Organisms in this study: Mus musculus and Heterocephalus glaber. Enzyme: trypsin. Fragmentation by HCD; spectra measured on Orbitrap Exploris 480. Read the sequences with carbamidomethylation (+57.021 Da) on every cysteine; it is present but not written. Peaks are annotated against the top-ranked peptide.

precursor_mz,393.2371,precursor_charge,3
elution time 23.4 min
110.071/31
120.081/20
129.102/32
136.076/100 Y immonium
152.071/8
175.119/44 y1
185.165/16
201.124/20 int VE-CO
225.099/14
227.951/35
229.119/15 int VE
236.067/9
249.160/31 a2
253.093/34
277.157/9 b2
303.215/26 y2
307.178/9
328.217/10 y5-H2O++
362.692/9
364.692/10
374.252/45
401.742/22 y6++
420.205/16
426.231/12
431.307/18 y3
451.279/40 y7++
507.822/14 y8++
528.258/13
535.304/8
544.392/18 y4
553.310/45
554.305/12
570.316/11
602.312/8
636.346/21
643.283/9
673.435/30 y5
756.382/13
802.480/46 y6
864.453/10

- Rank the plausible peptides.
  YLVEEIKKR
Match confidence: almost certain, 99%

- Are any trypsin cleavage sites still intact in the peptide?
  2, located after K7 and K8.